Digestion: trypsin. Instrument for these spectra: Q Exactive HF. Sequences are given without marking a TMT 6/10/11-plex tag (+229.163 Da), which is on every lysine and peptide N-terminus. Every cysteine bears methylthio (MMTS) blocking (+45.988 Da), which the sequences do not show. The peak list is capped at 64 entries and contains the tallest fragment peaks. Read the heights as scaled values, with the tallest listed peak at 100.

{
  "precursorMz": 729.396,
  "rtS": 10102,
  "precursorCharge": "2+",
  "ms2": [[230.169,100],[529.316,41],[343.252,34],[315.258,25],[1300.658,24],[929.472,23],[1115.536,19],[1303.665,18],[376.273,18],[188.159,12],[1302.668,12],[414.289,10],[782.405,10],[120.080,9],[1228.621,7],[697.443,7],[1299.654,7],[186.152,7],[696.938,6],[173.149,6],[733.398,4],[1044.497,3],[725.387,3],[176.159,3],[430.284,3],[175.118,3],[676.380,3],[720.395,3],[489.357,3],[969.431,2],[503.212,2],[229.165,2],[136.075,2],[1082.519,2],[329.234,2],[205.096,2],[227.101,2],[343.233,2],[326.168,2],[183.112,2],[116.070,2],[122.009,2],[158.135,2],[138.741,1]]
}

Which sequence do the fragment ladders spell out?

The precursor ion (m/z 729.396, charge 2+) has a neutral mass of 1456.777 Da.

Start at 19.018 (water plus a proton) and follow the y series from the C-terminus:
y1 376.273: +357.255 = K(+229.16)
y2 489.357: +113.084 = L/I
y4 725.387: +236.030 = a gap consistent with C(+45.99) + S
y5 782.405: +57.018 = G
y6 929.472: +147.067 = F
y7 1044.497: +115.025 = D
y8 1115.536: +71.039 = A
MH+ exceeds the last y ion by 342.25, corresponding to L/I with the terminal +229.16

b series from the N-terminal end, starting value H+ (1.007):
b1 343.252: +342.245 = L/I with the terminal +229.16
b2 414.289: +71.037 = A
b3 529.316: +115.027 = D
b4 676.380: +147.064 = F
b5 733.398: +57.018 = G
b7 969.431: +236.033 = a gap consistent with C(+45.99) + S
b8 1082.519: +113.088 = L/I
Between the last b ion and the whole peptide (MH+ - H2O): 357.26 = K(+229.16)

Together the steps give LADFG[gap 236.033]LK, with each open stretch written as its mass. Any L could be I.

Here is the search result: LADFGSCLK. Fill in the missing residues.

SC[+45.9877] accounts for the 236.033 gap (calc. 236.029).
Calculated mass 1456.782 Da; observed 1456.777 Da.

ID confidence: confident, 99%
Fragment assignments:
m/z 230.169: intact tag
m/z 529.316: b3+
m/z 343.252: b1+
m/z 315.258: a1+
m/z 929.472: y6+
m/z 1115.536: y8+
m/z 376.273: y1+
m/z 414.289: b2+
m/z 782.405: y5+
m/z 120.080: immonium F
m/z 733.398: b5+
m/z 1044.497: y7+
m/z 725.387: y4+
m/z 676.380: b4+
m/z 720.395: precursor-H2O++
m/z 489.357: y2+
m/z 969.431: b7+
m/z 1082.519: b8+
m/z 205.096: int FG